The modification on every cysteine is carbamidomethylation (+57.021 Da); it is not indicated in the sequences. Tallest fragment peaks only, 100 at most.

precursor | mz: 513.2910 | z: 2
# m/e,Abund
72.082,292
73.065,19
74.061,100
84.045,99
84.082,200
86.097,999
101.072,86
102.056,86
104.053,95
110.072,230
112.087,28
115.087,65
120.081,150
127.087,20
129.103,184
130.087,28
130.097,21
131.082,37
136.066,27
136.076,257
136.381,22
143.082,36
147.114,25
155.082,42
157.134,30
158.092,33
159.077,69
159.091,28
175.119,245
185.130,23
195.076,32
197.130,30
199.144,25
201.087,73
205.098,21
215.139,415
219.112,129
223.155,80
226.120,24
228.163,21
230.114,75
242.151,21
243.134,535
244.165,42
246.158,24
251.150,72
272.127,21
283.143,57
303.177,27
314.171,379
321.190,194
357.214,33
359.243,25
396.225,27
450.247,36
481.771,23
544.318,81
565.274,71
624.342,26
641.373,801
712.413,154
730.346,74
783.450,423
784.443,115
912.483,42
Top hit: LEAAPGQLAR [99%]
Modified residues: none
Theoretical neutral mass: 1024.5665 Da
Error: +0.9 ppm
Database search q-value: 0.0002
From protein: ATP-dependent protease subunit HslV (hslV, A1B5T1)
Observed mass: 1024.567 Da
Residues whose order the peaks leave open: G6-Q7
Annotated peaks:
| m/z | ion |
|---|---|
| 84.045 | imm. E-H2O |
| 86.097 | imm. L/I |
| 101.072 | imm. Q |
| 102.056 | imm. E |
| 112.087 | imm. R-NH3 |
| 115.087 | AA-CO internal |
| 127.087 | PG-CO internal |
| 143.082 | AA internal |
| 155.082 | PG internal |
| 157.134 | LA-CO internal |
| 158.092 | y1-NH3 |
| 175.119 | y1 |
| 185.130 | LA internal |
| 201.087 | EA internal |
| 215.139 | a2 |
| 226.120 | APG internal |
| 242.151 | QL internal |
| 243.134 | b2 |
| 246.158 | y2 |
| 272.127 | EAA internal |
| 283.143 | PGQ internal |
| 314.171 | b3 |
| 321.190 | y6++ |
| 359.243 | y3 |
| 396.225 | PGQL internal |
| 544.318 | y5 |
| 624.342 | y6-NH3 |
| 641.373 | y6 |
| 712.413 | y7 |
| 783.450 | y8 |
| 912.483 | y9 |

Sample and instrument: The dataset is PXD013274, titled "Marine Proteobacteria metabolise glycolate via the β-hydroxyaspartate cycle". The specimen is from Paracoccus denitrificans PD1222. Peptides were produced with trypsin as the protease. These spectra were measured on Q Exactive.